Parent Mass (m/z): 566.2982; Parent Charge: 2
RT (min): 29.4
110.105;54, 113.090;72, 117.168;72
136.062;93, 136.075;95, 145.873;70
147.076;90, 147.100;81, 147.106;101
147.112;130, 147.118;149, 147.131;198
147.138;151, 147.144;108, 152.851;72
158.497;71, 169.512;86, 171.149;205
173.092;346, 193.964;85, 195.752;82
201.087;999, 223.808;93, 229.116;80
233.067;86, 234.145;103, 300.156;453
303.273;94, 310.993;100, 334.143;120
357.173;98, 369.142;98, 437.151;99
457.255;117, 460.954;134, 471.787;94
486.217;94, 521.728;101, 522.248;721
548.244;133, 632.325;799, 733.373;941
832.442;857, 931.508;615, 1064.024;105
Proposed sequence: AEVVTPTSAEK
Match confidence: very high, 99%
Modified residues: none | Formula: C48H82N12O19 | Theoretical neutral mass: 1130.5819 Da | Mass error: -0.1 ppm | Explained intensity: 57% | Cleavages seen: 5 of 10 | From protein: Beta-N-acetylhexosaminidase (strH, P49610) | Location: 110-120 | Taxon: Streptococcus pneumoniae | Measured neutral mass: 1130.582 Da | Stretches of unproven order: A1-E2, P6-E10
Matched peaks:
* 147.112 = y1
* 173.092 = a2
* 201.087 = b2
* 229.116 = internal EV
* 300.156 = b3
* 457.255 = y9-H2O 2+
* 486.217 = internal PTSAE
* 632.325 = y6
* 733.373 = y7
* 832.442 = y8
* 931.508 = y9

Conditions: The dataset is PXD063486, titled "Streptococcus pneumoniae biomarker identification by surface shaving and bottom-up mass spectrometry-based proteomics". This one is from Streptococcus pneumoniae. Digestion enzyme: trypsin.